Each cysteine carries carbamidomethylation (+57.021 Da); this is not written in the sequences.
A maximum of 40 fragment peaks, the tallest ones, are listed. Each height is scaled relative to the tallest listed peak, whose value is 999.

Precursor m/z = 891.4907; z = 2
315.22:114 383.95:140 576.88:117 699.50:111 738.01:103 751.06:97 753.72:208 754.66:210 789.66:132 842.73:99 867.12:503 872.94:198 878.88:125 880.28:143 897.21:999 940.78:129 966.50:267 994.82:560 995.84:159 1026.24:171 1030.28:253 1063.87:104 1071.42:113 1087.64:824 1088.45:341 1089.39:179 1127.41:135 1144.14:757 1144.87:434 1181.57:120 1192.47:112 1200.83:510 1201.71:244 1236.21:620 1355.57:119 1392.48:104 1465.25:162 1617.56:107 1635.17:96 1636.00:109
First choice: ELIADLTEPGQQAVVAK [fairly confident]
Formula: C78H132N20O27
Theoretical neutral mass: 1780.9571 Da
Intensity explained: 23%
From protein: GTPase Obg (obg, A0A2T5IKC8)
Location: 104-120
Protein's organism: Trichococcus patagoniensis
Measured neutral mass: 1780.967 Da
Residues the ladder does not order: E1-A4, D5-L6, P9-K17
Marked peaks: b7-18 at 738.01, b8-18 at 867.12, y9-17 at 880.28, y9 at 897.21, y10 at 1026.24, y11 at 1127.41, y13 at 1355.57, b16-18 at 1617.56

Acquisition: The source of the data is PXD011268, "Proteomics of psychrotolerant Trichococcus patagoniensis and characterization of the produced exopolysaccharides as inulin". The origin of the sample is Trichococcus patagoniensis. Experimental condition: strain: DSM 18806T; material: cells; treatment: growth at 30 °C; extract: French press lysate, in-gel tryptic digest; fraction: gel slice b. Proteins were cut into peptides with trypsin. Acquired on LTQ Orbitrap with CID. Expect fragment mass errors of up to 0.5 m/z.